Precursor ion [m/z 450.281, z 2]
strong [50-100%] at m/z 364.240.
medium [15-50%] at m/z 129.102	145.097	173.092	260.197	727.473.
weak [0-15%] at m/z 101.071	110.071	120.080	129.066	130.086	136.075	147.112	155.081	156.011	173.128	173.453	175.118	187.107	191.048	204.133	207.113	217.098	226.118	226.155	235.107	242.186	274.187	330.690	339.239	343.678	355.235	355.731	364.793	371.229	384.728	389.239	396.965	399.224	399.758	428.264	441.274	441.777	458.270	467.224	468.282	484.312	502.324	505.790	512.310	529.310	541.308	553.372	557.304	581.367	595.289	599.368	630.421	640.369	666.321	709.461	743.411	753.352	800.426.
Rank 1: TAPKLELK
How sure: 99%
Monoisotopic mass: 898.5488 Da | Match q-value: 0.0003 | Residues whose order the peaks leave open: none
Assignments: 147.112 y1, 260.197 y2, 389.239 y3, 502.324 y4, 630.421 y5, 727.473 y6, 364.240 y6^2, 399.758 y7^2, 173.092 b2, 640.369 b6, 129.102 y1-H2O, 130.086 y1-NH3, 242.186 y2-H2O, 371.229 y3-H2O, 484.312 y4-H2O, 709.461 y6-H2O, 355.235 y6-H2O^2, 355.731 y6-NH3^2, 155.081 b2-H2O, 145.097 a2, 441.274 prec-H2O^2, 226.155 internal PK, 339.239 internal PKL, 468.282 internal PKLE, 581.367 internal PKLEL, 441.777 prec-H2O^2+i

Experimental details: Anaerobic cultures treated 4 h with 50 µM urolithin M6 or DMSO; cells pelleted, PBS-washed, sonicated in Tris/NaCl lysis buffer with protease inhibitors; soluble proteins analysed by untargeted LC-MS/MS on an Orbitrap Fusion. Sample details: material: cell lysate; treatment: vehicle (DMSO); time: 4 h. Proteolytic enzyme: trypsin. Instrument | Orbitrap Fusion.